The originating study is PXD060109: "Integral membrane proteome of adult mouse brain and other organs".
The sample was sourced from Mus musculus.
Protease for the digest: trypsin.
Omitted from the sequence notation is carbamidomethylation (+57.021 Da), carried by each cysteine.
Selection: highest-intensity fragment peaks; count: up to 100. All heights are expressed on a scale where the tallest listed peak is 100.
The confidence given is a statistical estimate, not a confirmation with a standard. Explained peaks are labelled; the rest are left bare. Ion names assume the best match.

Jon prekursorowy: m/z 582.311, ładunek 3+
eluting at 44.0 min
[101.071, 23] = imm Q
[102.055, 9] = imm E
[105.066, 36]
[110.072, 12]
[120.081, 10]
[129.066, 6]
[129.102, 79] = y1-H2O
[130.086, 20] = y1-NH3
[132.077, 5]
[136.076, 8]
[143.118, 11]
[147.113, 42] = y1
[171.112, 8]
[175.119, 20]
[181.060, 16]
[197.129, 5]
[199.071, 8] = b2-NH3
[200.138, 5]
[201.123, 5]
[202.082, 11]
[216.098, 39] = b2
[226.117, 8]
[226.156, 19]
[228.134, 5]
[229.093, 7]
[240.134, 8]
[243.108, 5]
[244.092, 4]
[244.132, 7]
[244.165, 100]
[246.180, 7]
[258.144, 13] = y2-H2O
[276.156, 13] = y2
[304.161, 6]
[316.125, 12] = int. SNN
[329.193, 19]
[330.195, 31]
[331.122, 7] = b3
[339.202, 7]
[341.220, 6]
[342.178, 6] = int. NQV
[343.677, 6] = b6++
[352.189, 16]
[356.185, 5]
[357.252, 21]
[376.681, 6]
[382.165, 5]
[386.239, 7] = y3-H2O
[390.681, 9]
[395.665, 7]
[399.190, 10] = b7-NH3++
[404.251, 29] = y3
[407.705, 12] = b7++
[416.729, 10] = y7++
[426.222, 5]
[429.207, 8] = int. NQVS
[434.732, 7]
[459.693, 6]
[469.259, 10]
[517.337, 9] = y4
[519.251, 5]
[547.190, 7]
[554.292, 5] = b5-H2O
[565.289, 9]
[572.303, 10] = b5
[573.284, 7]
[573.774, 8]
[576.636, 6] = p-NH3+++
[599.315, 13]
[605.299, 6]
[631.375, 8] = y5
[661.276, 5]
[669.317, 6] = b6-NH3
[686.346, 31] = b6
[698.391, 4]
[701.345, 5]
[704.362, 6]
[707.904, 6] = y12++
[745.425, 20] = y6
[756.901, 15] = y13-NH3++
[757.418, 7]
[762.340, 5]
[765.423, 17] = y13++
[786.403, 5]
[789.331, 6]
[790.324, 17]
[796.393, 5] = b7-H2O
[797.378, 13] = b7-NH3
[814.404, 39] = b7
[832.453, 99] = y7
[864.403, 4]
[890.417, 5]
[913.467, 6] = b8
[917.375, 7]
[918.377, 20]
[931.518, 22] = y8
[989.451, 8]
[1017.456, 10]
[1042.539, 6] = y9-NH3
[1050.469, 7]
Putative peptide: SQDKLNQVSNNIKEK
Match probability: 0.99
Chemical formula: C72H125N23O27
Bond coverage: 12 of 14
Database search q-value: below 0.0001
Protein match: Very-long-chain 3-oxoacyl-CoA reductase (Hsd17b12, O70503)
Protein positions: 83-97
Organism: Mus musculus
Precursor neutral mass: 1743.911 Da